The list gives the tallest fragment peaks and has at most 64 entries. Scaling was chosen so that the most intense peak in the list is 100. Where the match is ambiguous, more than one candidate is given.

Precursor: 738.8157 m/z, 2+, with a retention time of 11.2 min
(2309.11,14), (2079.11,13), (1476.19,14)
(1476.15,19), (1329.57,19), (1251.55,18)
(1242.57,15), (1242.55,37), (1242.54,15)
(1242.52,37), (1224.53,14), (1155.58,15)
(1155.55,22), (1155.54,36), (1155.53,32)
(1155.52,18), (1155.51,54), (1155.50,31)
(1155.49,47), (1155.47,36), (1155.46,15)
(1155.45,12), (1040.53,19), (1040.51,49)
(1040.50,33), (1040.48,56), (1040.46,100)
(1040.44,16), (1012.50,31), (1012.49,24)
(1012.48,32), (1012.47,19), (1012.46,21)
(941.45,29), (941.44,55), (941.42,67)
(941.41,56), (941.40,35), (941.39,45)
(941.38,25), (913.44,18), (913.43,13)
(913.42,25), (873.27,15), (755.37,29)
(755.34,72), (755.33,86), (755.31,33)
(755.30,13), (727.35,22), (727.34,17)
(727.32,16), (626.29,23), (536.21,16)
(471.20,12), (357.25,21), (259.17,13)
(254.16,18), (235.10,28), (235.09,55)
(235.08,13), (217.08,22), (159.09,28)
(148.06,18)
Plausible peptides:
- RPGGEEEWVDSSE 0.99
Formula: C61H89N17O26; Calculated monoisotopic mass: 1475.6165 Da; Matched intensity: 30%; Bond coverage: 8 of 12; Protein match: Polyamine-transporting ATPase 13A2 (ATP13A2, Q9NQ11); Residues: 299-311; Species: Homo sapiens; Neutral mass: 1475.617 Da; Order taken from the database: R1-P2, G3-E6
Marked peaks:
ion	m/z
y1	148.06
y2	235.09
y5	536.21
b2	254.16
b6	626.29
b7	755.33
b8	941.41
b8++	471.20
b9	1040.48
b10	1155.51
b11	1242.54
b12	1329.57
y2-H2O	217.08
b11-H2O	1224.53
a7	727.34
a8	913.42
a9	1012.48
imm W	159.09

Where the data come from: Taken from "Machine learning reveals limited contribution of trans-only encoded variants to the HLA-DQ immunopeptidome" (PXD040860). The sample analysed here came from Homo sapiens. Conditions of this sample: run type: fraction series; strain: IHW09004; material: HLA-homozygous B lymphoblastoid cells; medium: RPMI with 15% fetal bovine serum and sodium pyruvate; extract: HLA-DQ-bound peptides (SPVL3 antibody affinity eluate); fraction: RP-HPLC fraction 18. No digest: the peptides were measured without adding a protease. Analysis was carried out on TripleTOF 5600.